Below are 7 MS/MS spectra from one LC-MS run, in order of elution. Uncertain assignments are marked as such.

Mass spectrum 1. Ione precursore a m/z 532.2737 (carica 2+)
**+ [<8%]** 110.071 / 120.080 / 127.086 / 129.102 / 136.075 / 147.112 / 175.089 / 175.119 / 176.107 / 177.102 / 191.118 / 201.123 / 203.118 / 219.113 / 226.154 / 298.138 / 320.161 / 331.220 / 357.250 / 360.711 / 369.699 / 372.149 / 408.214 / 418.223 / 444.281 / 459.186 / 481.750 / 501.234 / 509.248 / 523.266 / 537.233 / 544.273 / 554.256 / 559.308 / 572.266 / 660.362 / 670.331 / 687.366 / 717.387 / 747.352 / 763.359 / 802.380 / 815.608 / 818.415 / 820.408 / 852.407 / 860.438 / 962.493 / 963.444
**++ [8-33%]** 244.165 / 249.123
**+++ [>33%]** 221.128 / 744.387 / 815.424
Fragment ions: y1 = 147.11, y2 = 244.17, y3 = 357.25, y4 = 444.28, y5 = 559.31, y6 = 687.37, y7 = 744.39, y8 = 815.42, y8^2 = 408.21, y9 = 962.49, y9^2 = 481.75, b2 = 249.12, b3 = 320.16, y1-18 = 129.10, y2-18 = 226.15, a2 = 221.13, parent-18^2 = 523.27, FA-28 internal = 191.12, SL internal = 201.12, FA internal = 219.11, AGQD internal = 372.15, Imm-F = 120.08
Rank 1: TFAGQDSLPK
Confidence: 99%

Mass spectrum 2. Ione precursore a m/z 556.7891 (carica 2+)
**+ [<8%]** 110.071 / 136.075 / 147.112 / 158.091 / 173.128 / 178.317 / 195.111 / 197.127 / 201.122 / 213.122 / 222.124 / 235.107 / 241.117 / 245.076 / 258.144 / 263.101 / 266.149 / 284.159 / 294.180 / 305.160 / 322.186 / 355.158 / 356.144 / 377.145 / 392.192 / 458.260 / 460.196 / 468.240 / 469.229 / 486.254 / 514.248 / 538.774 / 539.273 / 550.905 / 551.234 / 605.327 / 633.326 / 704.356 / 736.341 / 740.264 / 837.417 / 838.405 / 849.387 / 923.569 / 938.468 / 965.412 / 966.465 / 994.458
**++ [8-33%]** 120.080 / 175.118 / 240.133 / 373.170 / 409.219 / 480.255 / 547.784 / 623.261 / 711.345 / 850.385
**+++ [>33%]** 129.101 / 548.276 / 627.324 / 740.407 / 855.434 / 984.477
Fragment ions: y1 = 175.12, y2 = 322.19, y3 = 409.22, y4 = 480.26, y5 = 627.32, y6 = 740.41, y7 = 855.43, y8 = 984.48, b2 = 258.14, b3 = 373.17, b4 = 486.25, b5 = 633.33, b6 = 704.36, b8 = 938.47, y1-17 = 158.09, y2-17 = 305.16, y3-17 = 392.19, y7-18 = 837.42, y7-17 = 838.41, y8-18 = 966.47, b2-18 = 240.13, b2-17 = 241.12, b3-18 = 355.16, b3-17 = 356.14, b4-18 = 468.24, b4-17 = 469.23, a4 = 458.26, a5 = 605.33, parent-18^2 = 547.78, parent-17^2 = 548.28, SF internal = 235.11, ED internal = 245.08, Imm-F = 120.08
Rank 1: KEDLFASFR
Confidence: 99%

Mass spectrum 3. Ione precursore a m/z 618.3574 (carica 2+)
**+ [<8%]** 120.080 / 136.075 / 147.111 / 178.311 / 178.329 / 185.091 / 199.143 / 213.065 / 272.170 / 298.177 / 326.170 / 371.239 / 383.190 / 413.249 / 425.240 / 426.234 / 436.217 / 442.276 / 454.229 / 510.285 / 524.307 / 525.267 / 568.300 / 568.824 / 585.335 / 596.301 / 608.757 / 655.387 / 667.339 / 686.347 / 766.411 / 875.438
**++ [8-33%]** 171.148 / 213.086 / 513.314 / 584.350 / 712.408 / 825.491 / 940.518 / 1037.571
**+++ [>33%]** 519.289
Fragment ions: y2 = 272.17, y3 = 371.24, y4 = 442.28, y5 = 513.31, y6 = 584.35, y7 = 655.39, y8 = 712.41, y9 = 825.49, y9^2 = 413.25, y10 = 940.52, y11 = 1037.57, y11^2 = 519.29, y12^2 = 568.82, b2 = 199.14, b5 = 524.31, y11-18^2 = 510.29, a2 = 171.15, PD-28 internal = 185.09, PD internal = 213.09, PDL internal = 326.17, PDLG internal = 383.19, VPDL internal = 425.24, PDLGA internal = 454.23, PDLGAA internal = 525.27
Rank 1: VVPDLGAAAAVPR
Confidence: 99%

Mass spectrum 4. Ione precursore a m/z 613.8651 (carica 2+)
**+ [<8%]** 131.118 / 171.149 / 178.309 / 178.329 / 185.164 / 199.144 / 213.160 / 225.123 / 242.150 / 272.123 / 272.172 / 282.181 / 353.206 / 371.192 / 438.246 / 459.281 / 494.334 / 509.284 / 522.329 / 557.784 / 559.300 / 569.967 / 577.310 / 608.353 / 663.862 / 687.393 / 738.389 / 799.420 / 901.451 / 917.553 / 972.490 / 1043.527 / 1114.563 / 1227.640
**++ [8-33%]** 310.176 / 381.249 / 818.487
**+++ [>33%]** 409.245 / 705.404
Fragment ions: y4 = 438.25, y5 = 509.28, y6 = 608.35, y7 = 705.40, y7^2 = 353.21, y8 = 818.49, y9 = 917.55, y9^2 = 459.28, b3 = 310.18, b4 = 409.25, b5 = 522.33, a3 = 282.18, a4 = 381.25, a5 = 494.33, VV-28 internal = 171.15, VI-28 internal = 185.16, VV internal = 199.14, VI internal = 213.16, PVAGPH internal = 559.30
Rank 1: (-17.03)-QVVVIPVAGPHK
Confidence: 99%
Looks chimeric with: LQGDVVLAAAYSHELPR, 3+, precursor 613.66. Ions: b2 = 242.15, y2 = 272.17, y6 = 738.39, y7 = 901.45, y8 = 972.49, y9 = 1043.53, y10 = 1114.56

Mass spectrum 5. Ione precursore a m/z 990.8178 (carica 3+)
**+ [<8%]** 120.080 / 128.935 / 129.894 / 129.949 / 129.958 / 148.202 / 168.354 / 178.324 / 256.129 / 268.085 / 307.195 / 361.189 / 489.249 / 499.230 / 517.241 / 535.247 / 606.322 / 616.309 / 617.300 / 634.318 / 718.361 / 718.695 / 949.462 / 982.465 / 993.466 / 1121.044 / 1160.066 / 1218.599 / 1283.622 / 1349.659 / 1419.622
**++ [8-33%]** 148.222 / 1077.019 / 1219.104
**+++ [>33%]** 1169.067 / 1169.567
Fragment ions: y5 = 617.30, y8 = 982.47, y11 = 1283.62, y17^2 = 949.46, y20^2 = 1077.02, y22^2 = 1169.07, y23^2 = 1218.60, b6 = 535.25, b7 = 634.32, y22-18^2 = 1160.07, b3-18 = 256.13, b6-18 = 517.24, b7-18 = 616.31, a7 = 606.32, Imm-F = 120.08, y22^2 M+1 = 1169.57, y23^2 M+1 = 1219.10
Rank 1: SSVGGFVPSPASPSDTTLSLTHLDQANER
Confidence: 90%

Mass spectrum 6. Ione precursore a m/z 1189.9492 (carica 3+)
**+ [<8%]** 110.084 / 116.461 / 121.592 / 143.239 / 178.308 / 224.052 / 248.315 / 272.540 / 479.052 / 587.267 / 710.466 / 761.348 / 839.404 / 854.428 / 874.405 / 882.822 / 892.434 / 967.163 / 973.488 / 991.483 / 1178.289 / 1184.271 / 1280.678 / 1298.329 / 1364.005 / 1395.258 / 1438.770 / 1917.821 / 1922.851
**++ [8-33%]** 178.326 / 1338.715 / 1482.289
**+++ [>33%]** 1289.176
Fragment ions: y26^2 = 1289.18, y27^2 = 1338.72, y28^2 = 1395.26, y29^2 = 1438.77, y30^2 = 1482.29, b9 = 892.43, b10 = 991.48, y26-17^2 = 1280.68, b6-18 = 587.27, b9-18 = 874.41, b10-18 = 973.49, parent-17^3 = 1184.27
Rank 1: SSTTDLSSLVPSSASAAARPHSPSLAGQTIFSPLAR
Confidence: 60%

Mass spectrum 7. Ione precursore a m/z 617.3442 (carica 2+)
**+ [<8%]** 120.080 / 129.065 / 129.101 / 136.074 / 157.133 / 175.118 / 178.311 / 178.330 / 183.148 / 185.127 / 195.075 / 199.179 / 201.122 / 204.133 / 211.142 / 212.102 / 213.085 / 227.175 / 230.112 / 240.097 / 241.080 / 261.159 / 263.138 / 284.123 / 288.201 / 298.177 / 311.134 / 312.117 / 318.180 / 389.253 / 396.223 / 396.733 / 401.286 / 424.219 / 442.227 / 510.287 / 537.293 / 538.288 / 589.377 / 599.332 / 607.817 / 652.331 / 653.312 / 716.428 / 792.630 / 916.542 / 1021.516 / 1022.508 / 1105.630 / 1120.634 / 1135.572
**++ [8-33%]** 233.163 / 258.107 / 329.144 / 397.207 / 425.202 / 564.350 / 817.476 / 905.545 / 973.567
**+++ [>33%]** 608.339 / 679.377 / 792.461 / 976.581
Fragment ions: y1 = 175.12, y2 = 288.20, y3 = 401.29, y4 = 564.35, y5 = 679.38, y6 = 792.46, y6^2 = 396.73, y7 = 905.55, y8 = 976.58, y9 = 1105.63, b2 = 258.11, b3 = 329.14, b4 = 442.23, b2-18 = 240.10, b2-17 = 241.08, b3-18 = 311.13, b3-17 = 312.12, b4-18 = 424.22, b4-17 = 425.20, b5-17 = 538.29, b6-18 = 652.33, b6-17 = 653.31, a2 = 230.11, parent-18^2 = 608.34, AL-28 internal = 157.13, AL internal = 185.13, LI-28 internal = 199.18, LI internal = 227.18, Imm-Y = 136.07
Rank 1: QEALIDYIIR
Confidence: 99%

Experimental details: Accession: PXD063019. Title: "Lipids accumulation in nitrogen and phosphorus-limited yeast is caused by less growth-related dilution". Organisms in this study: Yarrowia lipolytica and Rhodotorula toruloides. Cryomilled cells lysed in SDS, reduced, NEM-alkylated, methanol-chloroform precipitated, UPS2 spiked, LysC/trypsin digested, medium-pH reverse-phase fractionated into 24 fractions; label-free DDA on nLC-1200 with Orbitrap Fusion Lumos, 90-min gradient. Sample conditions: strain: IFO0880; material: cells; method: label-free data-dependent acquisition, Orbitrap Fusion Lumos. The proteins had been digested by trypsin. Fragmentation | HCD.